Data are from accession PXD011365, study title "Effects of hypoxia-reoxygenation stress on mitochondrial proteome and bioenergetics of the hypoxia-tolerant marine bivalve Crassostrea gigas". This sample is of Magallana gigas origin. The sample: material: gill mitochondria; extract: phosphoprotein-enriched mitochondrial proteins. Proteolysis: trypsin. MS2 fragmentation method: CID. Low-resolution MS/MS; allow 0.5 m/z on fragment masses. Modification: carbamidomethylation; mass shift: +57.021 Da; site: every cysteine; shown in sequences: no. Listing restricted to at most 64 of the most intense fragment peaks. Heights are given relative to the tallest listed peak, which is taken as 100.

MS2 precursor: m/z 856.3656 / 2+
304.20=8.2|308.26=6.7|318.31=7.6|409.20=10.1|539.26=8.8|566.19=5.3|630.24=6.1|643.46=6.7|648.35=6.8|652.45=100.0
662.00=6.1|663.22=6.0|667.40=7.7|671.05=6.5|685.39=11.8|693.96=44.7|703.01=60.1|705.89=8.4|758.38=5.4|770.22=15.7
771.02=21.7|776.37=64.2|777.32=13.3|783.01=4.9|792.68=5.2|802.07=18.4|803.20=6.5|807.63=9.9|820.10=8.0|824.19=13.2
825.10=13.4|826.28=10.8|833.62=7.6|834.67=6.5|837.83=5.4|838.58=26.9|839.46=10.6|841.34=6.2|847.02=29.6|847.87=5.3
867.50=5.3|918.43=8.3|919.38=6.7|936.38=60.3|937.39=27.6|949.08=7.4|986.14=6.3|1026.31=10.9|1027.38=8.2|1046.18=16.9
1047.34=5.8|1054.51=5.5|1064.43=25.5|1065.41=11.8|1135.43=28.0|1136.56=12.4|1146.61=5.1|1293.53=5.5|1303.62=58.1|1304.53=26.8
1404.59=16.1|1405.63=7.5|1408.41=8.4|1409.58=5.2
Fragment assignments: 652.45 [y11++], 776.37 [y6 or b7], 936.38 [y7], 703.01 [y12++], 1303.62 [y11], 693.96 [y12-H2O++], 1135.43 [y9], 937.39 [y7 M+1], 1304.53 [y11 M+1], 1064.43 [y8], 1404.59 [y12], 1136.56 [y9 M+1], 1065.41 [y8 M+1], 409.20 [b3], 918.43 [y7-H2O or b8-H2O], 304.20 [y2], 1405.63 [y12 M+1], 648.35 [b6], 630.24 [b6-H2O], 1293.53 [b11], 566.19 [y4], 1146.61 [b10], 783.01 [y13++]
First choice: FCTPAAQCPIM[Oxidation]DER (confidence 99%)
Chemical formula: C70H110N20O24S3 | Error: +0.1 ppm | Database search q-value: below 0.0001 | Order not fixed by the main ion series: P4-A5, C8-I10, E13-R14